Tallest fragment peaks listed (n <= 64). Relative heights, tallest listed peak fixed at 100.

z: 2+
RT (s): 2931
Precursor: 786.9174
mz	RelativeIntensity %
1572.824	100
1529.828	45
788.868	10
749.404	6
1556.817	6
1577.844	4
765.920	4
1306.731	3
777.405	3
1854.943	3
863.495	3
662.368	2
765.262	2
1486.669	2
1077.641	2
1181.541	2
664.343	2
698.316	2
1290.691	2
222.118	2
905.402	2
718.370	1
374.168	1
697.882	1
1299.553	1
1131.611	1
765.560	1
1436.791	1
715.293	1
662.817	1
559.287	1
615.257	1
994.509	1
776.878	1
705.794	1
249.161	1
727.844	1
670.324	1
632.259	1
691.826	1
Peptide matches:
1. HESVSK(+43.01)ISTISSVR (35%)
Observed mass: 1571.820 Da
Fragment matches:
| m/z | ion |
|---|---|
| 1572.824 | prec |
| 749.404 | y7 |
| 1306.731 | y12 |
| 994.509 | b9-H2O |

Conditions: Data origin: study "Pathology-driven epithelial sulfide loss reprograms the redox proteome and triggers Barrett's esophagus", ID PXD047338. Source species: Homo sapiens. The study examines protein persulfidation and total proteome changes in esophageal epithelium across healthy squamous, reflux-exposed (GERD) and metaplastic (Barrett's esophagus) tissue from patients. Experimental models altering hydrogen sulfide levels are also used. Experimental condition: material: esophageal biopsy. Enzyme: trypsin. Measured on timsTOF Pro 2.